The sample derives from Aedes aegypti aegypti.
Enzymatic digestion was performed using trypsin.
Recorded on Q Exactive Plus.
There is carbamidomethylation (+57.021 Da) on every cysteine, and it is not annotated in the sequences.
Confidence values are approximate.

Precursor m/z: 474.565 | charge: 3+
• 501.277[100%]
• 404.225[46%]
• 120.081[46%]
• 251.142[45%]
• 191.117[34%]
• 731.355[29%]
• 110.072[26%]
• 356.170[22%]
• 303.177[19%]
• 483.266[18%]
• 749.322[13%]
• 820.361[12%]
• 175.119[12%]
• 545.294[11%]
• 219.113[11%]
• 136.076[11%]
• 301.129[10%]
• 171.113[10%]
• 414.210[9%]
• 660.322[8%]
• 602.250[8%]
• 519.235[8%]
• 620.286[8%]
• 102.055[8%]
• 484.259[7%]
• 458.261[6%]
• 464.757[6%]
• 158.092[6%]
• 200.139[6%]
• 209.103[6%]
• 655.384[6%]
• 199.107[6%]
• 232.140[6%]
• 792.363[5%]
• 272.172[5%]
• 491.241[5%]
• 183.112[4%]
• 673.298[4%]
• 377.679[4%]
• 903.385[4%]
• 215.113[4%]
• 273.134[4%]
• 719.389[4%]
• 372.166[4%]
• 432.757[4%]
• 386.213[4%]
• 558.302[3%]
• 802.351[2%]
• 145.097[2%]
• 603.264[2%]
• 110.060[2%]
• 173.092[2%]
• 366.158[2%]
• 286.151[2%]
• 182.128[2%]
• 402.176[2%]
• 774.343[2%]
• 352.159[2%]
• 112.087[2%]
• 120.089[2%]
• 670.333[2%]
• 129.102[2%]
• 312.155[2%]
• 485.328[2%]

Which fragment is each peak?
mz,ion
175.119,y(1)
232.140,y(2)
303.177,y(3)
404.225,y(4)
501.277,y(5)
251.142,y(5)²⁺
219.113,b(2)
356.170,b(3)
519.235,b(4)
620.286,b(5)
749.322,b(6)
820.361,b(7)
158.092,y(1)-NH3
215.113,y(2)-NH3
286.151,y(3)-NH3
386.213,y(4)-H2O
483.266,y(5)-H2O
366.158,b(6)-H2O²⁺
802.351,b(7)-H2O
191.117,a(2)
491.241,a(4)
792.363,a(7)
145.097,internal-AT-CO
171.113,internal-TP-CO
173.092,internal-AT
199.107,internal-TP
209.103,internal-AH
273.134,internal-HY-CO
301.129,internal-HY
372.166,internal-AHY
402.176,internal-HYT
102.055,imm. E
110.072,imm. H
112.087,imm. R-NH3
120.081,imm. F
136.076,imm. Y

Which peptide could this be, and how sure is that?
FAHYTEATPTAGR (very strong, 99%)

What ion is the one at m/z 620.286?
m/z 620.286 is identified as b(5), representing the first 5 residues (FAHYT), charge 1+.

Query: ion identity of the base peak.
The ion observed at m/z 501.277 is y(5). It represents the last 5 residues (PTAGR), charge 1+.

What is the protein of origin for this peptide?
Small ribosomal subunit protein uS2 (AAEL008083, Q16ZR8), residues 90 to 102; the same sequence is also encoded elsewhere (other genes: 1).